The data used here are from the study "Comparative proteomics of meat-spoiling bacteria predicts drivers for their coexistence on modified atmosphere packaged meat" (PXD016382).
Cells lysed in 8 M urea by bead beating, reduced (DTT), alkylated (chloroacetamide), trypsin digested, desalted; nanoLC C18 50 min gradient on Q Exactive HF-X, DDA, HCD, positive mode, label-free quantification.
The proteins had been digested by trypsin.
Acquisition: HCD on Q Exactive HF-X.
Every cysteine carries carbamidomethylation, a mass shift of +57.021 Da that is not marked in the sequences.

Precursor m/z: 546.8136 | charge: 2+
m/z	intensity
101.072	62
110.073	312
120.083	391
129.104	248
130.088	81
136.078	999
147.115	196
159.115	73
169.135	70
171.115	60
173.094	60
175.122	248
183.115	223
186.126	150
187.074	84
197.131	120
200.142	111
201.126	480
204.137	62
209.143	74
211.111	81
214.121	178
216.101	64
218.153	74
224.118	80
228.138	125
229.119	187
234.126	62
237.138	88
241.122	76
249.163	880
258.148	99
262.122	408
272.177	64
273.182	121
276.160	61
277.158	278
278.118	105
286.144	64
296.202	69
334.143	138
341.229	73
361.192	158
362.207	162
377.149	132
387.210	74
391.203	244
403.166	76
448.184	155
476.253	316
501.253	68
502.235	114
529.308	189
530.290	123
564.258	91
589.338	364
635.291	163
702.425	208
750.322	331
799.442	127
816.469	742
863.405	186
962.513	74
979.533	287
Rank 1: IYNLINSQK 99%
Modifications: none; Molecular formula: C49H81N13O15; Calculated mass: 1091.5975 Da; Mass error: +13.8 ppm; Intensity explained: 49%; Backbone bonds with an ion: 7 of 8; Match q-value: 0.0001; Protein: YlaN family protein (RAK27_16795, A0AAW9JXJ4); Residues: 21-29; Protein's organism: Carnobacterium maltaromaticum; Neutral mass: 1091.613 Da; Order taken from the database: S7-Q8
Peak annotations:
  136.078 imm(Y)
  249.163 a2
  816.469 y7
  589.338 y5
  476.253 y4
  979.533 y8
  277.158 b2
  129.104 y1-H2O
  391.203 b3
  702.425 y6
  147.115 y1
  362.207 y3
  799.442 y7-NH3
  228.138 int. NL
  200.142 int. NL-CO
  278.118 int. YN
  258.148 y2-NH3
  130.088 y1-NH3
  962.513 y8-NH3
  216.101 int. SQ
  101.072 imm(Q)